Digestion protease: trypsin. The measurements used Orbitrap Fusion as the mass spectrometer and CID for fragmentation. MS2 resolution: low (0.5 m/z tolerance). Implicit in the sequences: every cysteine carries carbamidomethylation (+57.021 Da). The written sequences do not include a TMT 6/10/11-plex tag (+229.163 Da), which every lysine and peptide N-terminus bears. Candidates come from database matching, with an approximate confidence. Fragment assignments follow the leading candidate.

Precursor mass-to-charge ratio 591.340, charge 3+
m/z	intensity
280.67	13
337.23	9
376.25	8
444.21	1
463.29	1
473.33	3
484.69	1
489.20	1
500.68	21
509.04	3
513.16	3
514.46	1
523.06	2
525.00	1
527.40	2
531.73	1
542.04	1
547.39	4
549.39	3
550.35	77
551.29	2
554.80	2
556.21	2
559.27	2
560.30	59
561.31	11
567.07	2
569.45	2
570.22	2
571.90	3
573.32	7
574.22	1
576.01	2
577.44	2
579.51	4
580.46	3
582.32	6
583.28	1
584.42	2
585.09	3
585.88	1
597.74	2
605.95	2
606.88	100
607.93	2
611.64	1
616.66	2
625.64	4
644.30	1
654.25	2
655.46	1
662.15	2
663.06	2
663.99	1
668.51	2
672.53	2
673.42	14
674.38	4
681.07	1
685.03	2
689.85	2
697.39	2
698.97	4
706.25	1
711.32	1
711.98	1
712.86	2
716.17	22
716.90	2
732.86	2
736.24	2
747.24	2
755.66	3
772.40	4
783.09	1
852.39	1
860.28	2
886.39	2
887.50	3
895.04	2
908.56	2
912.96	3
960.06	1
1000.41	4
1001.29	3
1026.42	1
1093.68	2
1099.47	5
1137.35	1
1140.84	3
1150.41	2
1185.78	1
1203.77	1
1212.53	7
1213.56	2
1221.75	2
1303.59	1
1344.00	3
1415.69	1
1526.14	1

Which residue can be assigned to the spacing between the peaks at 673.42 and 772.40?
The spacing of 98.98 matches valine (V), whose residue mass is 99.07.

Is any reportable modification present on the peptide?
None to report.

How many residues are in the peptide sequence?
The peptide is 12 residues long.

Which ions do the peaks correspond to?
376.25 (y1) | 560.30 (y3) | 280.67 (y3++) | 673.42 (y4) | 337.23 (y4++) | 772.40 (y5) | 513.16 (b3) | 1000.41 (b7) | 500.68 (b7++) | 1099.47 (b8) | 550.35 (b8++) | 1212.53 (b9) | 606.88 (b9++) | 698.97 (b11++) | 561.31 (y3 isotope) | 674.38 (y4 isotope) | 1001.29 (b7 isotope) | 1213.56 (b9 isotope)

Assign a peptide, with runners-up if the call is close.
APDMDQLVLPSK
Posterior probability: 0.99

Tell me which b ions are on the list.
b3, b7, b8, b9 and b11.

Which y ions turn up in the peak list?
y1, y3, y4 and y5.